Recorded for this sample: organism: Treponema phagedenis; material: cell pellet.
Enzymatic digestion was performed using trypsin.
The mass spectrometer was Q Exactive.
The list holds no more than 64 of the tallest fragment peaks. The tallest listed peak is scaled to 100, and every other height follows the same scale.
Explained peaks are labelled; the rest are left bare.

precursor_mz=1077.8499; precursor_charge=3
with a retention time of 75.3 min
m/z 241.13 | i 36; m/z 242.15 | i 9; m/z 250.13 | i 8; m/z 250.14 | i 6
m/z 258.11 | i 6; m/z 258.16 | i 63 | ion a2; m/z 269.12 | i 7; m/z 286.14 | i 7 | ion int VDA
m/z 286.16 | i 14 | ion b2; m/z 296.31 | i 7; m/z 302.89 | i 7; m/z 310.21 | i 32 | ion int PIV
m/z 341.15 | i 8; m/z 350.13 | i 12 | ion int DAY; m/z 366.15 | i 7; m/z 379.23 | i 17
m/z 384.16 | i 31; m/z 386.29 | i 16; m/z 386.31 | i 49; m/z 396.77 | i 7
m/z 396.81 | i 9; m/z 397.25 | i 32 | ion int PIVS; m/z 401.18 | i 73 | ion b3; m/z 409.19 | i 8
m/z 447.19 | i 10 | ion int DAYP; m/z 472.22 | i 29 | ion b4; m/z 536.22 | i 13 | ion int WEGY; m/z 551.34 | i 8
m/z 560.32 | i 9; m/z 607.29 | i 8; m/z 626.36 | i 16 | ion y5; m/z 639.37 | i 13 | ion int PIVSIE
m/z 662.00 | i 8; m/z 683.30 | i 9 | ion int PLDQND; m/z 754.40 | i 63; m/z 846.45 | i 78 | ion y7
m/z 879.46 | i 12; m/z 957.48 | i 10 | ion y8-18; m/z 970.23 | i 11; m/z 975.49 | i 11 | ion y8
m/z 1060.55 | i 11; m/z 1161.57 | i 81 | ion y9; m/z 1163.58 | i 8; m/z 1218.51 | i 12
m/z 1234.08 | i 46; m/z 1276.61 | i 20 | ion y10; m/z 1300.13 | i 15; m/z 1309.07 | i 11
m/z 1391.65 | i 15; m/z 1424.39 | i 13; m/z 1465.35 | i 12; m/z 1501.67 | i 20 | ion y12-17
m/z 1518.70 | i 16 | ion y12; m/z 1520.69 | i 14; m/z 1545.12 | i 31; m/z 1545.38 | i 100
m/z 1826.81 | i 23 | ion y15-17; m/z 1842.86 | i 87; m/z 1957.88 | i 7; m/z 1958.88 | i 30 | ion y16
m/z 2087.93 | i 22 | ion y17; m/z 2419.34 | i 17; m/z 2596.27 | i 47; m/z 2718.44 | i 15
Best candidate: WVDAYPIVSIEDPLDQNDWEGYAH[Carbamidomethyl]ITK, 35%